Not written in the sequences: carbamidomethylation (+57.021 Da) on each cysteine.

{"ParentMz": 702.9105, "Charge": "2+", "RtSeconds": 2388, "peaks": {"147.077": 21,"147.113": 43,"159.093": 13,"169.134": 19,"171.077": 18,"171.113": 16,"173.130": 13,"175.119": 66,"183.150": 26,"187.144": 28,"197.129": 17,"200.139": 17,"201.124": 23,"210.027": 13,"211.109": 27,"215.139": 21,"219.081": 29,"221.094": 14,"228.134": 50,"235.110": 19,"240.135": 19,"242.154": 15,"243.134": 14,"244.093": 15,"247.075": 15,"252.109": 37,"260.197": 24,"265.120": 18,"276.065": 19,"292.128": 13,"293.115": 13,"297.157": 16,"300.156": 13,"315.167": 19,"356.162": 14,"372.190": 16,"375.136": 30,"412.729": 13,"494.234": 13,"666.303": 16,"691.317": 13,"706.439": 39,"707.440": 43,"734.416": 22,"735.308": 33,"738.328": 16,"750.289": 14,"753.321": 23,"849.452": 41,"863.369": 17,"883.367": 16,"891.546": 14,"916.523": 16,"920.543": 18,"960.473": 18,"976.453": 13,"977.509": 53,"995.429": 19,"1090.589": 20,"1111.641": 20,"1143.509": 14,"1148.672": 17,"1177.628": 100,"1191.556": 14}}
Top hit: KQDLLFDVSVLK
Chance of being right: 90%
Other possibilities: n/a
Mods: none
Theoretical neutral mass: 1403.8024 Da
Precursor mass error: +2.9 ppm
Bonds covered: 5 of 11
From protein: Ninein (NIN, Q8N4C6)
Measured neutral mass: 1403.806 Da
Order not fixed by the main ion series: K1-Q2, L5-V10
Assignments:
* 147.113 = y1
* 240.135 = b2-NH3
* 260.197 = y2
* 372.190 = b3
* 920.543 = y8
* 1148.672 = y10

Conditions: Sample from Homo sapiens. Experimental condition: strain: HEK293T; material: cells; genotype: overexpression of GFP-USF2; treatment: GFP-Trap pull-down (bait GFP-USF2); extract: GFP-Trap eluate. Cleaved with trypsin. The spectra come from Orbitrap Exploris 240, and fragmentation was by HCD.